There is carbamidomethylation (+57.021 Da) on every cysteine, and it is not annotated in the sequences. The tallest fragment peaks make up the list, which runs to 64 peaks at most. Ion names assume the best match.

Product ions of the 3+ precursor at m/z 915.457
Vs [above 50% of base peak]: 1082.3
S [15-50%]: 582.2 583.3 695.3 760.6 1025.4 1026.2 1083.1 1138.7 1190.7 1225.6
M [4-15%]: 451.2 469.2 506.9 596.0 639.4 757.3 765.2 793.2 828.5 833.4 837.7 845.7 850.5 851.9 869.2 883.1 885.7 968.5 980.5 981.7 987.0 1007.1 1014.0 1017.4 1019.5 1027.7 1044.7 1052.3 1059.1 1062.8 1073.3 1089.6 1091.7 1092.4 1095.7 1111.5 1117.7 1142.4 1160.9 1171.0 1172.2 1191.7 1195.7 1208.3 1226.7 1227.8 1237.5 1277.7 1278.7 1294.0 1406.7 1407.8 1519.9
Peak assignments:
* 833.4 = y(7)
* 980.5 = y(8) +F
* 1190.7 = y(10) +PI
* 596.0 = y(10)(2+)
* 1277.7 = y(11) +S
* 639.4 = y(11)(2+)
* 1406.7 = y(12) +E
* 1519.9 = y(13) +I
* 760.6 = y(13)(2+)
* 1025.4 = y(18)(2+)
* 1082.3 = y(19)(2+) +I
* 1138.7 = y(20)(2+) +I
* 1195.7 = y(21)(2+) +N
* 469.2 = b(5)
* 582.2 = b(6) +I
* 506.9 = b(10)(2+)
* 1225.6 = b(12) +NV
* 883.1 = b(17)(2+)
* 1073.3 = y(19)-H2O(2+)
* 451.2 = b(5)-H2O
* 583.3 = b(6) 13C
* 981.7 = y(8) 13C
* 1191.7 = y(10) 13C
* 1226.7 = b(12) 13C
* 1407.8 = y(12) 13C
Potential peptides:
  (-17.03)-QAATNIIDSDNVIESPIFNIVNMDK - fairly high, 90%
Molecular formula: C119H190N30O42S
Calculated monoisotopic mass: 2743.3375 Da
Share of listed intensity explained: 56%
From protein: Trigger factor (tig, Q601G9)
Residues: 78-102
Protein's organism: Mesomycoplasma hyopneumoniae

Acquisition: Organisms in this study: Mesomycoplasma hyopneumoniae 232 and Mycoplasma feriruminatoris. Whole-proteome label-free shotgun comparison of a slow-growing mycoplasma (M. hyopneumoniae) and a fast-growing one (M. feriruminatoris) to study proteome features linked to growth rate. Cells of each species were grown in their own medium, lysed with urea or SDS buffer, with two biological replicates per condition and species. Sample conditions: strain: 232; material: cells; medium: Hayflick medium without glucose with 0.5% sodium pyruvate; time: 48 h growth. The digesting enzyme was trypsin. Acquisition details: instrument LTQ Orbitrap Velos, fragmentation CID. The fragment scans are low resolution (about ±0.5 m/z).